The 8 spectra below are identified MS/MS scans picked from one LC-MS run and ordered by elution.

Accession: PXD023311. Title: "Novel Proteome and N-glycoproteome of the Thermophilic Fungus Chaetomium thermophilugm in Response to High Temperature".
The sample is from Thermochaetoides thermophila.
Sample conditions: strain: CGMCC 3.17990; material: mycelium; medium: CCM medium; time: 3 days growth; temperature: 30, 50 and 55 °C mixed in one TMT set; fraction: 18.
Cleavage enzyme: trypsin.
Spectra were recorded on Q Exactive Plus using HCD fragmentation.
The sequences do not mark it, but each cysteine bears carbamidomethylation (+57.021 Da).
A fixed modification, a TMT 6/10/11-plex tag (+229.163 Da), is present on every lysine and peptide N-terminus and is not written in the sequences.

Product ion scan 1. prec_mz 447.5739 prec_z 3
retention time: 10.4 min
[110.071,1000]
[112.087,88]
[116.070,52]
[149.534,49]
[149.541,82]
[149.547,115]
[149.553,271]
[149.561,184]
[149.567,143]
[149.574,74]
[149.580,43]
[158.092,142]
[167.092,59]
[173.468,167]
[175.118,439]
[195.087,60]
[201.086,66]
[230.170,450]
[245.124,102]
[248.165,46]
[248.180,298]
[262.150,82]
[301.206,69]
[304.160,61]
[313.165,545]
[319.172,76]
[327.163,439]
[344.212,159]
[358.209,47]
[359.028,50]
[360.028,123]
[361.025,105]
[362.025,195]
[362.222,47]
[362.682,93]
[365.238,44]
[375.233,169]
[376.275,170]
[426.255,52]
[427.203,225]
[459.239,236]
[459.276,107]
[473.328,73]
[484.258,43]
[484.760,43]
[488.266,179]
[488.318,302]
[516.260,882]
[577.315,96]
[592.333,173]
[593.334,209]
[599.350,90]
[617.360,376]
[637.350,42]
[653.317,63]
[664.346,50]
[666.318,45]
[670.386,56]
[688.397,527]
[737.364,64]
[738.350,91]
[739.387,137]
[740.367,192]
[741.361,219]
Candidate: NN(deam)GHAEILSR (99%)
Mods: deamidation on N2
Chemical formula: C53[13C]4H94N17[15N]O19
Theoretical neutral mass: 1339.7047 Da
Share of listed intensity explained: 58%
Peak labels: [(175.118, "y1"), (262.150, "y2"), (375.233, "y3"), (488.318, "y4"), (617.360, "y5"), (688.397, "y6"), (344.212, "b1"), (459.239, "b2"), (516.260, "b3"), (653.317, "b4"), (327.163, "b4²⁺"), (362.682, "b5²⁺"), (427.203, "b6²⁺"), (158.092, "y1-NH3"), (245.124, "y2-NH3"), (358.209, "y3-NH3"), (599.350, "y5-H2O"), (670.386, "y6-H2O"), (488.266, "a3"), (167.092, "int GH-CO"), (195.087, "int GH"), (201.086, "int AE"), (110.071, "immonium H"), (112.087, "immonium R-NH3"), (230.170, "intact tag")]

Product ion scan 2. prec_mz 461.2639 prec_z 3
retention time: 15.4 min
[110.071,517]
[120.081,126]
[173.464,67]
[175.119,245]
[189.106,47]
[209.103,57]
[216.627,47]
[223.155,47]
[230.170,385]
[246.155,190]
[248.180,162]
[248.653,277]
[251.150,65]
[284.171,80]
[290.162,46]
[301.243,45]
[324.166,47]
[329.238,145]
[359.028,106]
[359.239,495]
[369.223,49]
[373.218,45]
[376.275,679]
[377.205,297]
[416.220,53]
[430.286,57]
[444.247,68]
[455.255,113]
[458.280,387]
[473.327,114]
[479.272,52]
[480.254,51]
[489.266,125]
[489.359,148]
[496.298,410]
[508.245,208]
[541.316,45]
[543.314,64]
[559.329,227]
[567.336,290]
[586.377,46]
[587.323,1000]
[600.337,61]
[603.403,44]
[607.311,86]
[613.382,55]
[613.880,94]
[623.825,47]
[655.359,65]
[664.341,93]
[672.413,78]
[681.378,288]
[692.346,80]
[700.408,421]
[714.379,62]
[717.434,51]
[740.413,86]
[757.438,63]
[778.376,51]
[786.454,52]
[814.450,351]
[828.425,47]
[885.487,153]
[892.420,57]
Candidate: VEELNAHLAR as its M+1 isotope (99%)
Mods: only the fixed ones
Chemical formula: C57[13C]4H102N17[15N]O18
Theoretical neutral mass: 1379.7724 Da
Share of listed intensity explained: 64%
Peak labels: [(175.119, "y1"), (246.155, "y2"), (359.239, "y3"), (496.298, "y4"), (248.653, "y4²⁺"), (567.336, "y5"), (284.171, "y5²⁺"), (681.378, "y6"), (329.238, "b1"), (458.280, "b2"), (587.323, "b3"), (700.408, "b4"), (814.450, "b5"), (885.487, "b6"), (479.272, "y4-NH3"), (301.243, "a1"), (430.286, "a2"), (559.329, "a3"), (672.413, "a4"), (786.454, "a5"), (455.255, "p-NH3³⁺"), (209.103, "int AH"), (223.155, "int HL-CO"), (251.150, "int HL"), (110.071, "immonium H"), (230.170, "intact tag")]

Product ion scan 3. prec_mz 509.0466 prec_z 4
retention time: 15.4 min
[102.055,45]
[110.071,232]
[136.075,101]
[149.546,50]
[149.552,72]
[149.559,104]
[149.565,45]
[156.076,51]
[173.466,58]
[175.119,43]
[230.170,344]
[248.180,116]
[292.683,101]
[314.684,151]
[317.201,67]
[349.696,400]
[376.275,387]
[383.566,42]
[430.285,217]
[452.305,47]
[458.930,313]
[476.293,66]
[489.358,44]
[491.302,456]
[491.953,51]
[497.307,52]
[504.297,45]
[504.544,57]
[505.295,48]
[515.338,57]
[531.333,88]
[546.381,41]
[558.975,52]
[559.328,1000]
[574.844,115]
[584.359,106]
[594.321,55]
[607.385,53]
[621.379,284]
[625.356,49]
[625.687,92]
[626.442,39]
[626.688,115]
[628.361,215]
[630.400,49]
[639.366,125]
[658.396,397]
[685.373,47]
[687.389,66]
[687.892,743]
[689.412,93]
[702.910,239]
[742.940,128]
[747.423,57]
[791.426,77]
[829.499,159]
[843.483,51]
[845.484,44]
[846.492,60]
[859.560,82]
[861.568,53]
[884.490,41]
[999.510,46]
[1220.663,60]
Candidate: SIEVPEKYHDK as its M+1 isotope (99%)
Mods: only the fixed ones
Chemical formula: C84[13C]12H153N18[15N]3O26
Theoretical neutral mass: 2031.1609 Da
Share of listed intensity explained: 69%
Peak labels: [(376.275, "y1"), (491.302, "y2"), (628.361, "y3"), (314.684, "y3²⁺"), (791.426, "y4"), (574.844, "y5²⁺"), (383.566, "y5³⁺"), (639.366, "y6²⁺"), (687.892, "y7²⁺"), (458.930, "y7³⁺"), (491.953, "y8³⁺"), (317.201, "b1"), (430.285, "b2"), (559.328, "b3"), (658.396, "b4"), (884.490, "b6"), (621.379, "b7²⁺"), (702.910, "b8²⁺"), (531.333, "a3"), (630.400, "a4"), (504.297, "p-H2O⁴⁺"), (504.544, "p-NH3⁴⁺"), (584.359, "int PEK"), (747.423, "int PEKY"), (999.510, "int PEKYHD"), (102.055, "immonium E"), (110.071, "immonium H"), (136.075, "immonium Y"), (230.170, "intact tag")]

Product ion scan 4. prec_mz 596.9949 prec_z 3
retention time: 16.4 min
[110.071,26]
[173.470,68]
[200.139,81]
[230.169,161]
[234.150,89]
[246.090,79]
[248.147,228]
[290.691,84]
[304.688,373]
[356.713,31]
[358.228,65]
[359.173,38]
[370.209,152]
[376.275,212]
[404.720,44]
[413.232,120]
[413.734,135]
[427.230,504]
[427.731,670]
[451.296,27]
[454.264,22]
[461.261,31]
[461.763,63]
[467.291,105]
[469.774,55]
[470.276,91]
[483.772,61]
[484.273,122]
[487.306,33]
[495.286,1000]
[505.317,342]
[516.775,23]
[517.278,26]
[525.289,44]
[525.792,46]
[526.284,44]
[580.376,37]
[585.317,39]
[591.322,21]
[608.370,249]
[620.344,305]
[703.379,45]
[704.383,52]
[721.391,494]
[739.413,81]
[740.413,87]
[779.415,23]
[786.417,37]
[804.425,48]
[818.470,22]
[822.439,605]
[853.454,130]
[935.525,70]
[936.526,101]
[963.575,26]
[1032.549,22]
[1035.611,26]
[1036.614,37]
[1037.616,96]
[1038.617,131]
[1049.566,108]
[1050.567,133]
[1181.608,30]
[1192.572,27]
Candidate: AGHIMNITTDEK as its M+1 isotope (99%)
Mods: only the fixed ones
Chemical formula: C71[13C]8H132N18[15N]2O24S
Theoretical neutral mass: 1786.9653 Da
Share of listed intensity explained: 82%
Peak labels: [(376.275, "y1"), (505.317, "y2"), (620.344, "y3"), (721.391, "y4"), (822.439, "y5"), (935.525, "y6"), (1049.566, "y7"), (525.289, "y7²⁺"), (358.228, "b2"), (495.286, "b3"), (248.147, "b3²⁺"), (608.370, "b4"), (304.688, "b4²⁺"), (739.413, "b5"), (370.209, "b5²⁺"), (853.454, "b6"), (427.230, "b6²⁺"), (483.772, "b7²⁺"), (487.306, "y2-H2O"), (703.379, "y4-H2O"), (804.425, "y5-H2O"), (516.775, "y7-NH3²⁺"), (1050.567, "b8-NH3"), (467.291, "a3"), (580.376, "a4"), (246.090, "int MN"), (359.173, "int IMN"), (110.071, "immonium H"), (230.169, "intact tag"), (427.731, "b6²⁺ M+1"), (484.273, "b7²⁺ M+1"), (517.278, "y7-NH3²⁺ M+1"), (525.792, "y7²⁺ M+1"), (704.383, "y4-H2O M+1"), (740.413, "b5 M+1"), (936.526, "y6 M+1")]

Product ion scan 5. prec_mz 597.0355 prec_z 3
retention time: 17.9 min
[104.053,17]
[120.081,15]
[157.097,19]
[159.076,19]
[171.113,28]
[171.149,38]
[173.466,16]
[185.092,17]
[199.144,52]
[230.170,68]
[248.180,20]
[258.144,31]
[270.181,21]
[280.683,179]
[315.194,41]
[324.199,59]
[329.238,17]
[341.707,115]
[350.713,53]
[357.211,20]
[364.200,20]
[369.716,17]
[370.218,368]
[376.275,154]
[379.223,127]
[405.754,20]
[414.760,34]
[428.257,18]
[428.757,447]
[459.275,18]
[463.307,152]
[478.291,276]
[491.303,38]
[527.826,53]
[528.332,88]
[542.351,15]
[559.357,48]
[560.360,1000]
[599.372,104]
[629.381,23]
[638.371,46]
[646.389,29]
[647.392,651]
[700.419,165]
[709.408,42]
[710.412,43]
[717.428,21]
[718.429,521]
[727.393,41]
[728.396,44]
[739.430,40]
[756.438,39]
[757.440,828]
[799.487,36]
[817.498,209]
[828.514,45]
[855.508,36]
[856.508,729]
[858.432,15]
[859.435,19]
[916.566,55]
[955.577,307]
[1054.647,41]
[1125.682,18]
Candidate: ATNLAVRGLTPSK as its M+3 isotope (98%)
Mods: only the fixed ones
Chemical formula: C73[13C]8H142N20[15N]2O22
Theoretical neutral mass: 1785.0878 Da
Share of listed intensity explained: 23%
Peak labels: [(376.275, "y1"), (463.307, "y2"), (560.360, "y3"), (280.683, "y3²⁺"), (629.381, "b4"), (700.419, "b5"), (799.487, "b6"), (1125.682, "b9"), (542.351, "y3-H2O"), (230.170, "intact tag")]

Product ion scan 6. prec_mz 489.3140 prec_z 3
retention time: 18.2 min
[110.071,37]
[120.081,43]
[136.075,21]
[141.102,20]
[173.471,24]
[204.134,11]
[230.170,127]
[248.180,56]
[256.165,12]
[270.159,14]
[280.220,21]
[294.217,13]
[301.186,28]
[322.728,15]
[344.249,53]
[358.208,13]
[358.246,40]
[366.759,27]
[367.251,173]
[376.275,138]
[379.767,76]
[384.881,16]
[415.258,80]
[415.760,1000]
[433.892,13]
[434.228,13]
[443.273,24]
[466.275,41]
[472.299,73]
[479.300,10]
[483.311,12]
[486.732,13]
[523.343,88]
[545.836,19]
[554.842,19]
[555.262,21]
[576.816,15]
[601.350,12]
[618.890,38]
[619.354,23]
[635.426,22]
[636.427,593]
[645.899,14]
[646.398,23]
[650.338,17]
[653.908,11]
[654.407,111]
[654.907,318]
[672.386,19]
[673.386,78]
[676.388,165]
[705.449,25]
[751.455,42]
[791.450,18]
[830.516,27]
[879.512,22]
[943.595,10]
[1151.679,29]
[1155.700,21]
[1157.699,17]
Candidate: KGAN(deam)LFK (99%)
Mods: deamidation on N4
Chemical formula: C60[13C]12H119N12[15N]3O16
Theoretical neutral mass: 1464.9273 Da
Share of listed intensity explained: 55%
Peak labels: [(376.275, "y1"), (523.343, "y2"), (636.427, "y3"), (751.455, "y4"), (879.512, "y6"), (294.217, "b1²⁺"), (322.728, "b2²⁺"), (358.246, "b3²⁺"), (830.516, "b4"), (415.760, "b4²⁺"), (943.595, "b5"), (472.299, "b5²⁺"), (545.836, "b6²⁺"), (483.311, "p-H2O³⁺"), (120.081, "immonium F"), (230.170, "intact tag")]

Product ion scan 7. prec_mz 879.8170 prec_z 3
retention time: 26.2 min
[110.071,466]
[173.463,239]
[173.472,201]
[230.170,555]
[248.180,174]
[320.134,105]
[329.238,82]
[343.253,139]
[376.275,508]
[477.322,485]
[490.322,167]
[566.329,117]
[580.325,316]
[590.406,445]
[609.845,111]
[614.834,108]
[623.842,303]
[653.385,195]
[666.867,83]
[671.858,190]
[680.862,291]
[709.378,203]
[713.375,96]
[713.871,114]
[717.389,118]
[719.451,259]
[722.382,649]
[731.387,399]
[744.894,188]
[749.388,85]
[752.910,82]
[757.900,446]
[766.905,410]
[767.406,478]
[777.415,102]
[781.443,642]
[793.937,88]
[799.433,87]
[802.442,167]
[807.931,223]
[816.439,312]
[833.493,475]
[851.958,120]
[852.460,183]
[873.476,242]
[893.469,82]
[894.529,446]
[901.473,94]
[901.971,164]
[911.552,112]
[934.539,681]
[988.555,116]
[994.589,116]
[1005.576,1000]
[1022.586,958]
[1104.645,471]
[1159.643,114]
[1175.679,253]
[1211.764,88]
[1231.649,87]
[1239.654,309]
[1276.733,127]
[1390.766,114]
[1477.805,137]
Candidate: LFYQLQHSNTAVATNELTK as its M+1 isotope (99%)
Mods: only the fixed ones
Chemical formula: C113[13C]8H192N28[15N]2O35
Theoretical neutral mass: 2635.4375 Da
Share of listed intensity explained: 81%
Peak labels: [(376.275, "y1"), (477.322, "y2"), (590.406, "y3"), (719.451, "y4"), (833.493, "y5"), (934.539, "y6"), (1005.576, "y7"), (1104.645, "y8"), (1175.679, "y9"), (1276.733, "y10"), (1390.766, "y11"), (1477.805, "y12"), (807.931, "y13²⁺"), (343.253, "b1"), (490.322, "b2"), (653.385, "b3"), (781.443, "b4"), (894.529, "b5"), (1022.586, "b6"), (1159.643, "b7"), (580.325, "b7²⁺"), (623.842, "b8²⁺"), (680.862, "b9²⁺"), (731.387, "b10²⁺"), (766.905, "b11²⁺"), (816.439, "b12²⁺"), (851.958, "b13²⁺"), (988.555, "y7-NH3"), (614.834, "b8-H2O²⁺"), (671.858, "b9-H2O²⁺"), (722.382, "b10-H2O²⁺"), (757.900, "b11-H2O²⁺"), (893.469, "b14-H2O²⁺"), (994.589, "a6"), (873.476, "p-H2O³⁺"), (110.071, "immonium H"), (230.170, "intact tag"), (767.406, "b11²⁺ M+1"), (852.460, "b13²⁺ M+1")]

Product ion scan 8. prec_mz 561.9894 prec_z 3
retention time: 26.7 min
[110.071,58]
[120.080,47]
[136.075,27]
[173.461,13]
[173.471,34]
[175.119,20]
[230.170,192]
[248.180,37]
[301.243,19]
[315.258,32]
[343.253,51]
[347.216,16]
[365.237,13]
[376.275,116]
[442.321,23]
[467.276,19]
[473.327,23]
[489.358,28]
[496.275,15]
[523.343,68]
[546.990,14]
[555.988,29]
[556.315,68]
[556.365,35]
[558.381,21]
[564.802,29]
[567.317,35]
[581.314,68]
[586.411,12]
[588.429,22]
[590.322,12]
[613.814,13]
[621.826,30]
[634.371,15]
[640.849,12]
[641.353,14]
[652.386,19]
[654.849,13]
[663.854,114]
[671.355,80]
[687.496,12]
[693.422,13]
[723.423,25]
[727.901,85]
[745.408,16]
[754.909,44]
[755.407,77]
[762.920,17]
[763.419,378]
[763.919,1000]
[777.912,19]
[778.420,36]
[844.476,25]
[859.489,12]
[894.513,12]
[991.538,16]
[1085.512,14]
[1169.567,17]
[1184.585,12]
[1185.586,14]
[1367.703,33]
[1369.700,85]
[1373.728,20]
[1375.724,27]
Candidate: LVNHFVAEFK + a sodium ion in place of a proton (+21.982 Da) (site open) (90%)
Peak labels: [(376.275, "y1"), (523.343, "y2"), (745.408, "y4"), (844.476, "y5"), (991.538, "y6"), (496.275, "y6²⁺"), (564.802, "y7²⁺"), (621.826, "y8²⁺"), (671.355, "y9²⁺"), (343.253, "b1"), (442.321, "b2"), (556.365, "b3"), (693.422, "b4"), (347.216, "b4²⁺"), (581.314, "b8²⁺"), (654.849, "b9²⁺"), (315.258, "a1"), (555.988, "p-H2O³⁺"), (556.315, "p-NH3³⁺"), (110.071, "immonium H"), (120.080, "immonium F"), (230.170, "intact tag")]